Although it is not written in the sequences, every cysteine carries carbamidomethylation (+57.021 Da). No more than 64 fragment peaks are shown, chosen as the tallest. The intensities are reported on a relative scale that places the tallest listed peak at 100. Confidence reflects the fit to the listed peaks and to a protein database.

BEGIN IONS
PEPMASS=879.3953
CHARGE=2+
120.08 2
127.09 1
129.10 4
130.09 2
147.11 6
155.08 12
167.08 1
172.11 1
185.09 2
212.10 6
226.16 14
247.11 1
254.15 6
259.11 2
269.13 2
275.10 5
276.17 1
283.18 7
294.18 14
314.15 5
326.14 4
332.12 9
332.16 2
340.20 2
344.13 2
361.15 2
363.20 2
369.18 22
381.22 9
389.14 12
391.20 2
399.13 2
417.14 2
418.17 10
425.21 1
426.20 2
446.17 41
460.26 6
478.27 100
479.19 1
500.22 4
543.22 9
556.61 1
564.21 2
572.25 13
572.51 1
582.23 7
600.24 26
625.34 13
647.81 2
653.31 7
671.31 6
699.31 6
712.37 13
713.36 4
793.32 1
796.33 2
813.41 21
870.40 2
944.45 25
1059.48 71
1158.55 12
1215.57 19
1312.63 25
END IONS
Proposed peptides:
1) [Gln->pyro-Glu]-QYGGGPGVDMTSFPSFK (confidence 0.99)
Monoisotopic mass: 1756.7767 Da; Precursor error: -0.4 ppm; Intensity explained: 90%; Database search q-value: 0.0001; Protein: ATP synthase-coupling factor 6, mitochondrial-like (LOC113506716, A0A7E5WWW9); Order not shown by the fragments: Q1-Y2
Identified fragments: 147.11 y1; 294.18 y2; 381.22 y3; 478.27 y4; 625.34 y5; 712.37 y6; 813.41 y7; 944.45 y8; 1059.48 y9; 1158.55 y10; 1215.57 y11; 1312.63 y12; 275.10 b2; 332.12 b3; 389.14 b4; 446.17 b5; 543.22 b6; 600.24 b7; 699.31 b8; 129.10 y1-H2O; 130.09 y1-NH3; 276.17 y2-H2O; 363.20 y3-H2O; 460.26 y4-H2O; 647.81 y12-H2O^2; 582.23 b7-H2O; 796.33 b9-H2O; 247.11 a2; 361.15 a4; 418.17 a5; 572.25 a7; 671.31 a8; 870.40 p-H2O^2; 127.09 internal GP-CO; 155.08 internal GP; 167.08 internal PS-H2O; 185.09 internal PS; 212.10 internal GGP; 254.15 internal PGV; 269.13 internal GGGP; 314.15 internal SFP-H2O; 332.16 internal SFP; 369.18 internal PGVD; 500.22 internal PGVDM; 120.08 imm F

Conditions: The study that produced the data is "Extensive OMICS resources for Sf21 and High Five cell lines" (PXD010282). The study covers Spodoptera frugiperda and Trichoplusia ni. Recorded for this sample: strain: High Five; material: cells; extract: tryptic peptides, high pH reversed-phase prefractionated; method: MaxQuant Andromeda peak list, HCD FTMS. Protein digestion was performed with trypsin. The software merged each recognised isotope cluster into one peak at charge 1.